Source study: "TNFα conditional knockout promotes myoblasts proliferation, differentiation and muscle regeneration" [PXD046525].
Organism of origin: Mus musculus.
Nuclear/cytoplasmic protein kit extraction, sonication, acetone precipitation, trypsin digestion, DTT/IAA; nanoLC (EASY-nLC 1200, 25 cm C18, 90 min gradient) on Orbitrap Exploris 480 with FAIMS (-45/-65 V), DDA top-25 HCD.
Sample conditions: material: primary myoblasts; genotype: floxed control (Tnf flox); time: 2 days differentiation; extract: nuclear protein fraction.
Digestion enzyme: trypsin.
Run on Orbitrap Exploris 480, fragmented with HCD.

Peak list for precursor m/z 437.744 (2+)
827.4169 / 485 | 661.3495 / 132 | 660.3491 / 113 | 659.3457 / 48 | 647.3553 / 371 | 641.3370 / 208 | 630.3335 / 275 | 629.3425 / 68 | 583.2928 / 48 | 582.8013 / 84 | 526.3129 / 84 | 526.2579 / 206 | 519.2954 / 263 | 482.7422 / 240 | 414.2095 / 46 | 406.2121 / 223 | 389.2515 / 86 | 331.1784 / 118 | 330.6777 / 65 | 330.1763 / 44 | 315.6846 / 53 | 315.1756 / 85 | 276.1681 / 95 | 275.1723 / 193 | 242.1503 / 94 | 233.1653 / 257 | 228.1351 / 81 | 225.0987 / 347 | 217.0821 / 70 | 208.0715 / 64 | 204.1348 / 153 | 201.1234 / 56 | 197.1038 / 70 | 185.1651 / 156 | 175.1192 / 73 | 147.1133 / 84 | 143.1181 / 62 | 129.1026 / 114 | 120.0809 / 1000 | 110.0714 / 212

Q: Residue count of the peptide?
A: Peptide length = 9 residues.

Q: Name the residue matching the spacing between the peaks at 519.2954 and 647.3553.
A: The residue mass of glutamine (Q) is 128.0586, which matches the gap of 128.0599.

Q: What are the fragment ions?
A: {"y6": 647.36, "y6-NH3": 630.33, "y5": 519.30, "y4": 406.21, "y3": 275.17, "y2": 204.13, "y1-H2O": 129.10, "y1": 147.11, "b3": 228.14, "b6-NH3": 583.29}

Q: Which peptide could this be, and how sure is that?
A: GGIQIMAGK (99%)
Further peaks fit a co-eluting peptide: FLSHWDHITR, charge 3, m/z 437.89; its peaks: y1 175.12, y2 276.17, y3 389.25, y4 526.31, y5 641.34, y6 827.42